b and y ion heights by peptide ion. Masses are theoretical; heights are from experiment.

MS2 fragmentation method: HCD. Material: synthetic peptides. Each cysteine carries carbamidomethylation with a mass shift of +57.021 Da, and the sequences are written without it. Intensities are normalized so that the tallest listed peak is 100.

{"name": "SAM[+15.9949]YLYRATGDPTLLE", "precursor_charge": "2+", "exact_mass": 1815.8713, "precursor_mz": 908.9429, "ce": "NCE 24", "m_z": [148.060, 159.076, 261.145, 306.112, 374.229, 469.175, 475.276, 537.258, 572.329, 582.259, 623.282, 671.808, 687.356, 722.332, 744.377, 745.323, 778.874, 829.908, 835.416, 845.425, 901.424, 916.462, 972.461, 1072.563, 1073.508, 1130.530, 1235.627, 1245.557, 1342.610, 1348.711, 1443.657, 1511.774, 1556.741, 1669.825], "intensity": [10, 1, 57, 13, 10, 12, 2, 2, 63, 15, 16, 8, 6, 75, 8, 6, 79, 1, 46, 6, 17, 5, 19, 12, 40, 16, 20, 100, 2, 6, 26, 7, 38, 1], "assignment": ["y(1)", "b(2)", "y(2)", "b(3)", "y(3)", "b(4)", "y(4)", "b(9)++", "y(5)", "b(5)", "b(11)++", "b(12)++", "y(6)", "b(13)++", "y(7)", "b(6)", "b(14)++", "y(14)++", "b(15)++", "y(8)", "b(7)", "y(9)", "b(8)", "y(10)", "b(9)", "b(10)", "y(11)", "b(11)", "b(12)", "y(12)", "b(13)", "y(13)", "b(14)", "b(15)"]}

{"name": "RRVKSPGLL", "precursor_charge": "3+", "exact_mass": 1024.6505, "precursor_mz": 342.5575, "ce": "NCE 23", "m_z": [132.102, 157.108, 245.186, 270.690, 313.210, 314.206, 362.732, 391.243, 399.260, 412.278, 447.785, 540.373, 781.479], "intensity": [21, 1, 2, 1, 1, 1, 1, 33, 1, 1, 100, 1, 1], "assignment": ["y(1)", "b(2)++", "y(2)", "b(4)++", "b(2)", "b(5)++", "b(6)++", "b(7)++", "y(4)", "b(3)", "b(8)++", "b(4)", "b(7)"]}

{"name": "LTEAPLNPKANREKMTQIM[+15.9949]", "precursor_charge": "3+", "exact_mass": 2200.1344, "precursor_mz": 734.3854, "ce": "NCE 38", "m_z": [166.053, 215.139, 279.137, 344.182, 415.219, 508.244, 731.879, 845.442, 893.969, 929.487, 962.009, 994.009, 1166.566, 1237.603, 1462.750], "intensity": [100, 71, 55, 23, 5, 8, 36, 6, 48, 18, 15, 14, 7, 9, 24], "assignment": ["y(1)", "b(2)", "y(2)", "b(3)", "b(4)", "y(4)", "y(12)++", "y(14)++", "y(15)++", "y(16)++", "b(17)++", "y(17)++", "y(9)", "y(10)", "y(12)"]}

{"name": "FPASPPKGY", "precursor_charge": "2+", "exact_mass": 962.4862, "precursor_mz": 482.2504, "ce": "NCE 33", "m_z": [182.081, 239.103, 245.128, 281.155, 316.166, 324.671, 367.198, 403.198, 408.716, 464.250, 500.250, 561.303, 597.303, 648.335, 719.372, 725.398, 816.425], "intensity": [15, 9, 17, 3, 7, 1, 4, 5, 48, 15, 1, 100, 1, 39, 26, 1, 10], "assignment": ["y(1)", "y(2)", "b(2)", "y(5)++", "b(3)", "y(6)++", "y(3)", "b(4)", "y(8)++", "y(4)", "b(5)", "y(5)", "b(6)", "y(6)", "y(7)", "b(7)", "y(8)"]}

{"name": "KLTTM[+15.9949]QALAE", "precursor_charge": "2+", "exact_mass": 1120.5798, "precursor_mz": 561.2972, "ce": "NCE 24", "m_z": [148.060, 219.098, 242.186, 332.182, 343.234, 360.191, 395.710, 403.219, 444.282, 452.252, 487.771, 531.277, 591.317, 678.313, 719.376, 779.360, 790.413, 880.408, 903.497, 974.534], "intensity": [62, 100, 3, 9, 5, 9, 50, 2, 1, 27, 21, 3, 4, 1, 10, 1, 43, 1, 91, 42], "assignment": ["y(1)", "y(2)", "b(2)", "y(3)", "b(3)", "b(6)++", "b(7)++", "y(4)", "b(4)", "b(8)++", "b(9)++", "y(5)", "b(5)", "y(6)", "b(6)", "y(7)", "b(7)", "y(8)", "b(8)", "b(9)"]}

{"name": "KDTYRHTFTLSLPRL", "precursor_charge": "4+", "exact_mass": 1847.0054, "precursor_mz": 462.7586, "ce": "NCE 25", "m_z": [132.102, 193.132, 244.129, 249.674, 288.203, 293.190, 349.732, 350.510, 384.193, 385.256, 401.204, 421.888, 450.898, 451.728, 498.340, 525.262, 573.977, 575.786, 585.372, 632.328, 675.844, 698.456, 732.386, 799.504], "intensity": [3, 10, 1, 2, 1, 1, 1, 2, 10, 100, 1, 3, 7, 3, 15, 14, 1, 52, 58, 19, 48, 7, 2, 1], "assignment": ["y(1)", "y(3)++", "b(2)", "y(4)++", "y(2)", "y(5)++", "y(6)++", "b(8)+++", "b(9)+++", "y(3)", "b(6)++", "b(10)+++", "b(11)+++", "b(7)++", "y(4)", "b(8)++", "y(14)+++", "b(9)++", "y(5)", "b(10)++", "b(11)++", "y(6)", "b(12)++", "y(7)"]}